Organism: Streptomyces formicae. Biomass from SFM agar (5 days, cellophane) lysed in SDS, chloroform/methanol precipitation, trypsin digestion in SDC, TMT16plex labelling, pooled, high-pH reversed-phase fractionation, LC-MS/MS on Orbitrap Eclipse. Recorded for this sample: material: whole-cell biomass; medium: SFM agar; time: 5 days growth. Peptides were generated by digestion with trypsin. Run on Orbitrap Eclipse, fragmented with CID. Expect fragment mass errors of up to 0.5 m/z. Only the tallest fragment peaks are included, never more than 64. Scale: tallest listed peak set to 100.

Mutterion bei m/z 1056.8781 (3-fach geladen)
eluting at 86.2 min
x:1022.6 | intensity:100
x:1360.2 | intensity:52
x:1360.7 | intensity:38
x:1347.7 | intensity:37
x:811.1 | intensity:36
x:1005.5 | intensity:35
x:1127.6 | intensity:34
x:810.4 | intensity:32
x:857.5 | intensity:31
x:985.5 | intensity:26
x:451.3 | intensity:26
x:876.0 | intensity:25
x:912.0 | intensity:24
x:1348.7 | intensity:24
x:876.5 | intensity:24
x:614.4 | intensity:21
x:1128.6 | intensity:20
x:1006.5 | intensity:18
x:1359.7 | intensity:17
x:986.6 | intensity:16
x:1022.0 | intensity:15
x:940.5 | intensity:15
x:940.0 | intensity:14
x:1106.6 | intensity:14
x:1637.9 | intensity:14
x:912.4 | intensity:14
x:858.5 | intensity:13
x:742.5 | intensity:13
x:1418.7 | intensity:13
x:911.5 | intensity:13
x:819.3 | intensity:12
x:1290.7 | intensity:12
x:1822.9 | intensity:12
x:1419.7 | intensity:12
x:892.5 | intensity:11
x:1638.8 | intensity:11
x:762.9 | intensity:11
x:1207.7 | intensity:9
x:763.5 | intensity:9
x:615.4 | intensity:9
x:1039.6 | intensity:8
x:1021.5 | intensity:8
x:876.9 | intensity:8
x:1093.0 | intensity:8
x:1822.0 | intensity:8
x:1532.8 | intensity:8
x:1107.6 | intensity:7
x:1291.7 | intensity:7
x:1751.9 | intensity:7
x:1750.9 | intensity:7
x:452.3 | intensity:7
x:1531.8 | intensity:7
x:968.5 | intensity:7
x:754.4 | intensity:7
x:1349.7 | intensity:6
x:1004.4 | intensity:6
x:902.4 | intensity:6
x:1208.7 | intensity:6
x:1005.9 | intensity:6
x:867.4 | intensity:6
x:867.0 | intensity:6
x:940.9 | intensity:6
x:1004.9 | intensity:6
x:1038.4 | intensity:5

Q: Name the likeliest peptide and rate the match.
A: (+304.21)-SSGAVDALTTDDSILAGYAAQDQYK(+304.21)
Estimated confidence: 0.99
Alternatives: nothing close

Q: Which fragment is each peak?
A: 451.3 y1; 452.3 y1 M+1; 614.4 y2; 615.4 y2 M+1; 742.5 y3; 762.9 b13(2+); 810.4 b14-18(2+); 819.3 b14(2+); 857.5 y4; 858.5 y4 M+1; 876.0 b15(2+); 892.5 b7; 902.4 b16-18(2+); 911.5 b16(2+); 940.5 b17(2+); 968.5 y5-17; 985.5 y5; 986.6 y5 M+1; 1005.5 b8; 1021.5 b18(2+); 1039.6 y6-17; 1093.0 b20(2+); 1106.6 b9; 1107.6 b9 M+1; 1127.6 y7; 1128.6 y7 M+1; 1207.7 b10; 1208.7 b10 M+1; 1290.7 y8; 1291.7 y8 M+1; 1347.7 y9; 1348.7 y9 M+1; 1359.7 b24(2+); 1418.7 y10; 1419.7 y10 M+1; 1531.8 y11; 1532.8 y11 M+1; 1637.9 b14; 1638.8 b14 M+1; 1750.9 b15; 1751.9 b15 M+1; 1822.0 b16

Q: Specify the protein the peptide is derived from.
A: Glutamate-binding protein of ABC transporter system (KY5_5909c, A0A291QHD0), residues 184 to 208.

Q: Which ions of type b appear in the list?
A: b7, b8, b9, b10, b13, b14, b15, b16, b17, b18, b20 and b24.